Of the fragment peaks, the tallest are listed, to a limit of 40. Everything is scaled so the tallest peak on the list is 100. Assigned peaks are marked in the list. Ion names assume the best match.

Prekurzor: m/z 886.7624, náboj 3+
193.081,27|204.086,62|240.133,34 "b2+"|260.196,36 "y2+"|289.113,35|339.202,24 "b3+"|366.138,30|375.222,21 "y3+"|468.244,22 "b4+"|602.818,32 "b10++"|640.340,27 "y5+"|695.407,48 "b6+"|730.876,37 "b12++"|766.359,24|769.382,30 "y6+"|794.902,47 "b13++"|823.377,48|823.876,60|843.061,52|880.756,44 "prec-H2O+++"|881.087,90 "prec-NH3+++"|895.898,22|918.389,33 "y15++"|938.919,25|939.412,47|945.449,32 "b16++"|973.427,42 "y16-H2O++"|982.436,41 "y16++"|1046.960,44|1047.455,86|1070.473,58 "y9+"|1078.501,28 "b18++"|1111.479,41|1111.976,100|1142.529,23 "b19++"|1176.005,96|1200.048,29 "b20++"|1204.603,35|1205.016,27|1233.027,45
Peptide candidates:
1) (-17.03)-QKVEKVKHEDQQQGEDEHQDKI (0.99)
Calculated monoisotopic mass: 2657.2681 Da
Error: -1.0 ppm
Protein: Beta-casein (CSN2, P05814)
Location: 34-55
Order not shown by the fragments: Q1-K2, K5-V6, H8-D10, G14-D16, K21-I22

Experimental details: Species: Homo sapiens. Breast milk peptide extracts analysed by HPLC-high resolution MS/MS on a Q Exactive instrument; peptides matched to bovine milk proteins. The sample: material: breast milk. Fragmentation type: HCD.